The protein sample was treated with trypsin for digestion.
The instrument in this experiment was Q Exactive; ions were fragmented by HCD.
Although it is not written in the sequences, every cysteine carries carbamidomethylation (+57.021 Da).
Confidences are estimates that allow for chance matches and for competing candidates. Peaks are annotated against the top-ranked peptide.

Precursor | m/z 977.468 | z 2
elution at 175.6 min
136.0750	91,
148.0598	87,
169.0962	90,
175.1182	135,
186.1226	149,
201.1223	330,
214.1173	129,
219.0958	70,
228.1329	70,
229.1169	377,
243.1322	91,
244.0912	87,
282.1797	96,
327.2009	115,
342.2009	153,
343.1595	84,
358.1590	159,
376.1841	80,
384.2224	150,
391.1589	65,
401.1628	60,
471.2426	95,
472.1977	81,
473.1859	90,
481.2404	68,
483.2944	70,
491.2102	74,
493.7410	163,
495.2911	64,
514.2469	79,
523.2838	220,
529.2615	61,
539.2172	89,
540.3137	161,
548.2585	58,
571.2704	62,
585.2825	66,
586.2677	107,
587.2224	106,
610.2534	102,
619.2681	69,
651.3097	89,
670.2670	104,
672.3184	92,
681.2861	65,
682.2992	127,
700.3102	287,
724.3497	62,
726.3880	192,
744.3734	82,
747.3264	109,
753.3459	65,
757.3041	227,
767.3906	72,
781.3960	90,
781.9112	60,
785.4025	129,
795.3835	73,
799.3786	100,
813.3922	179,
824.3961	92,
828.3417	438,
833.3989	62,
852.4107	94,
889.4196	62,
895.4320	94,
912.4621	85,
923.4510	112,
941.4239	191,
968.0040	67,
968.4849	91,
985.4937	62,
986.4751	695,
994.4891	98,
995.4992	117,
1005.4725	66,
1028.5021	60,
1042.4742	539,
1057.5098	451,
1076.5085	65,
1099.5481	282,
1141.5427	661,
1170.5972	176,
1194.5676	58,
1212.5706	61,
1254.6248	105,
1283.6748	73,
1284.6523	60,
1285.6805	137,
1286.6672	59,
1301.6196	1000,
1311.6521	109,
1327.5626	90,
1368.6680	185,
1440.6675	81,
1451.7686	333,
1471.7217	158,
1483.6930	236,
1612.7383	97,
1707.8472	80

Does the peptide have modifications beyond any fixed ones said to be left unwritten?
No, none.

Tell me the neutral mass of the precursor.
In daltons, 1952.921, from (m/z − 1.00728) × 2.

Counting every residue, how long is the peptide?
20 residues.

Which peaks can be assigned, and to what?
| m/z | ion |
|---|---|
| 148.0598 | y1 +E |
| 219.0958 | y2 +A |
| 670.2670 | y7 |
| 757.3041 | y8 +S |
| 828.3417 | y9 +A |
| 941.4239 | y10 +I |
| 1042.4742 | y11 +T |
| 1141.5427 | y12 +V |
| 571.2704 | y12^2+ |
| 1254.6248 | y13 +I |
| 1311.6521 | y14 +G |
| 1368.6680 | y15 +G |
| 1483.6930 | y16 +D |
| 1612.7383 | y17 +E |
| 229.1169 | b2 +ID |
| 342.2009 | b3 +I |
| 471.2426 | b4 +E |
| 586.2677 | b5 +D |
| 700.3102 | b7 +GG |
| 813.3922 | b8 +I |
| 912.4621 | b9 +V |
| 1284.6523 | b13 |
| 343.1595 | y4-H2O |
| 682.2992 | b7-H2O |
| 795.3835 | b8-H2O |
| 995.4992 | b10-H2O |
| 201.1223 | a2 |
| 672.3184 | a7 |
| 785.4025 | a8 |
| 214.1173 | int. AAA |
| 228.1329 | int. GGI |
| 244.0912 | int. DGA |
| 327.2009 | int. GGIV |
| 358.1590 | int. DIE |
| 473.1859 | int. DIED |

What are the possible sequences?
  IDIEDGGIVTIASHDGAAAE, near certain, 99%

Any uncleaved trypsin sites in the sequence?
None were missed.

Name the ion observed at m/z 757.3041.
m/z: 757.3041 | Ion: y8 | Description: the last 8 residues (SHDGAAAE), charge 1+

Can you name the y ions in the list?
y1, y2, y7, y8, y9, y10, y11, y12, y13, y14, y15, y16 and y17.